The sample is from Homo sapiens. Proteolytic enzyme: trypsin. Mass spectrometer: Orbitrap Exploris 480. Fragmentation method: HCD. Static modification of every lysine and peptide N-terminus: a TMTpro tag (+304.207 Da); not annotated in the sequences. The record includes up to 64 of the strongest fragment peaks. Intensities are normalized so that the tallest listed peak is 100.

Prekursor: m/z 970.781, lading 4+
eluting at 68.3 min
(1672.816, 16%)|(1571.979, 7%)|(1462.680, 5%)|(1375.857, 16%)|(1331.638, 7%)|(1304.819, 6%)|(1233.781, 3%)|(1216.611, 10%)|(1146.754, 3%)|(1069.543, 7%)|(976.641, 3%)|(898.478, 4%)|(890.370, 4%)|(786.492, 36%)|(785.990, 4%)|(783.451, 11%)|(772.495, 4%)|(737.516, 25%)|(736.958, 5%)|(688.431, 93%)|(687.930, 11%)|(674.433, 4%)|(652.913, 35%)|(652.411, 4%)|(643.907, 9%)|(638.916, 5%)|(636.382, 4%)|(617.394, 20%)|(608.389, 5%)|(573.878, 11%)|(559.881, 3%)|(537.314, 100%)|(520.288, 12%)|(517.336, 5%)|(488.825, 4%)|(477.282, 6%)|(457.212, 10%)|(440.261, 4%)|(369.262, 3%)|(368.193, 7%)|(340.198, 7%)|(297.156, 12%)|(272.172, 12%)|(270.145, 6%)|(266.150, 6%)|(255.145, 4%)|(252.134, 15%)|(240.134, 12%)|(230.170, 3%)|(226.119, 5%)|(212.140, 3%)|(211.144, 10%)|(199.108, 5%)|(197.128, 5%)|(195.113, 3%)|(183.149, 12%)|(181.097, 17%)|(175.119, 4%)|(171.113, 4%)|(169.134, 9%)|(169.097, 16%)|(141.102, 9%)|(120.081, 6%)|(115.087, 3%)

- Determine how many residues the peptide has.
  Number of residues: 34.

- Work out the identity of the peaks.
  - 175.12: y1 +R
- 272.17: y2 +P
- 440.26: y4 +PA
- 537.31: y5 +P
- 636.38: y6 +V
- 783.45: y7 +F
- 898.48: y8 +D
- 1069.54: y10 +GN
- 1216.61: y11 +F
- 1331.64: y12 +D
- 1462.68: y13 +M
- 1672.82: y15 +PL
- 737.52: b1 +K
- 369.26: b1++
- 976.64: b4 +PAA
- 488.83: b4++
- 517.34: b5++ +G
- 1146.75: b6 +L
- 573.88: b6++
- 1233.78: b7 +S
- 617.39: b7++
- 1304.82: b8 +A
- 652.91: b8++
- 1375.86: b9 +A
- 688.43: b9++
- 736.96: b10++ +P
- 1571.98: b11 +V
- 786.49: b11++
- 255.15: y2-NH3
- 520.29: y5-NH3
- 608.39: b7-H2O++
- 643.91: b8-H2O++
- 141.10: internal PA-CO
- 169.10: internal PA
- 169.13: internal PV-CO
- 171.11: internal GL
- 181.10: internal PT-H2O
- 183.15: internal PL-CO
- 195.11: internal PP
- 197.13: internal PV
- 199.11: internal PT
- 211.14: internal PL
- 226.12: internal GAP
- 240.13: internal PAA
- 252.13: internal PTA-H2O
- 266.15: internal PPA
- 270.15: internal PTA
- 297.16: internal PAAG
- 368.19: internal PAAGA
- 457.21: internal PLMD
- 120.08: immonium F

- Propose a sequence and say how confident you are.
  KPAAGLSAAPVPTAPAAGAPLMDFGNDFVPPAPR 99%